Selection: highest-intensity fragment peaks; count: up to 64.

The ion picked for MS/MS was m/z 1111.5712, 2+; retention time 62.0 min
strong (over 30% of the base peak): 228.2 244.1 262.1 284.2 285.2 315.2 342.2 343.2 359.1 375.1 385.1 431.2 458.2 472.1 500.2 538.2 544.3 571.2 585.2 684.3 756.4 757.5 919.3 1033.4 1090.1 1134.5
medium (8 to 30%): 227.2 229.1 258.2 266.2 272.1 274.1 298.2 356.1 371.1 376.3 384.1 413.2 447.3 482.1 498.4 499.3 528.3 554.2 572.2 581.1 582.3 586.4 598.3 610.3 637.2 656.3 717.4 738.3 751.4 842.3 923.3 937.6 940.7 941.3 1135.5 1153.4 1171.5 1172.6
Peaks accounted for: y2 = 284.2, y3 = 431.2, y4 = 544.3, y6 = 756.4, y7 = 919.3, y8 = 1033.4, y9 = 1134.5, b2 = 227.2, b3 = 342.2, b4 = 528.3, b5 = 585.2, b6 = 684.3, b8 = 842.3, y2-H2O = 266.2, y3-H2O = 413.2, y6-H2O = 738.3, b11-H2O = 1171.5, a6 = 656.3, b9 or y16 2+ = 941.3, b5 isotope = 586.4, y6 isotope = 757.5, y9 isotope = 1135.5, b11-H2O isotope = 1172.6
Best match: LLDWGVTGVFTNYPDLFHK - 99%
Mods: none; Chemical formula: C107H152N24O28; Calculated mass: 2221.1208 Da; Error: +3.2 ppm; Bonds covered: 13 of 18; Source protein: Glycerophosphodiester phosphodiesterase (glpQ, P37965); Organism: Bacillus subtilis; Order not fixed by the main ion series: T7-G8, V9-F10, P14-D15, H18-K19

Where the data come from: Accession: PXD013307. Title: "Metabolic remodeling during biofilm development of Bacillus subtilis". Organism: Bacillus subtilis subsp. subtilis NCIB 3610 = ATCC 6051 = DSM 10. Cell pellets lysed in 6 M guanidine HCl with heating, methanol precipitation, reduction/alkylation (TCEP/CAA) in urea, overnight trypsin digestion, Strata-X desalting; peptides analysed by nanoLC-MS/MS on Orbitrap instruments. Sample conditions: strain: NCIB 3610; material: pellicle biofilm cells; time: 28 h. The protein sample was treated with trypsin for digestion. The spectra were recorded with HCD fragmentation. Expect fragment mass errors of up to 0.5 m/z.